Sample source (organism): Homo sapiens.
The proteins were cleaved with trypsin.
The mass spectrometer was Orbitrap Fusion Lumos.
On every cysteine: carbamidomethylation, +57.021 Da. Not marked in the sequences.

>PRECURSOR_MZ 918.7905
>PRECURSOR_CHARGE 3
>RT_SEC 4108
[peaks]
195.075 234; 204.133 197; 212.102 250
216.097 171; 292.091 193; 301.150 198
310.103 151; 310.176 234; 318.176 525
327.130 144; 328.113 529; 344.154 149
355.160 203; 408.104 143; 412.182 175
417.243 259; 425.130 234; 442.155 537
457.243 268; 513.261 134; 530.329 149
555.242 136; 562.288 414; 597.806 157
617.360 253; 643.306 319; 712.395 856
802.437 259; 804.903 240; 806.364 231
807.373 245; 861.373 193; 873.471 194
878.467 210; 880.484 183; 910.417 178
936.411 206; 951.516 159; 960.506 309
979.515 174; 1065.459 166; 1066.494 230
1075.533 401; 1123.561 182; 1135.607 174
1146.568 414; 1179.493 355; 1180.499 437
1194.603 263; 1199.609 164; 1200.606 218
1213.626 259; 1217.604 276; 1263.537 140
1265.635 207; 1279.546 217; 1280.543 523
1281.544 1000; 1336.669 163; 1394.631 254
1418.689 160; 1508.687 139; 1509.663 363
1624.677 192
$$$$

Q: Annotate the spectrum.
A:
* 204.133 = y2 +GK
* 318.176 = y3 +N
* 417.243 = y4 +V
* 530.329 = y5 +L
* 617.360 = y6 +S
* 802.437 = y8 +NA
* 873.471 = y9 +A
* 960.506 = y10 +S
* 1075.533 = y11 +D
* 1146.568 = y12 +A
* 1217.604 = y13 +A
* 1418.689 = y15 +SN
* 301.150 = b3 +KGD
* 712.395 = b7
* 880.484 = b9 +PA
* 951.516 = b10 +A
* 1123.561 = b12 +DG
* 562.288 = b12²⁺
* 1194.603 = b13 +A
* 597.806 = b13²⁺
* 1265.635 = b14 +A
* 1336.669 = b15 +A
* 804.903 = b18²⁺ +SNA
* 344.154 = internal AASN
* 355.160 = internal PAAD
* 412.182 = internal PAADG

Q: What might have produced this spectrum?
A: KGDGLQLPAADGAAASNAADSANASLVNGK
Chance of being right: 0.99

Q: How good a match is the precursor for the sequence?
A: From the calculated m/z, 918.7933, an error of -3.0 ppm follows.

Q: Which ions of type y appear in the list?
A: y2, y3, y4, y5, y6, y8, y9, y10, y11, y12, y13 and y15.

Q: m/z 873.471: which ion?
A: What appears at m/z 873.471 is y9, namely the last 9 residues (ANASLVNGK), charge 1+.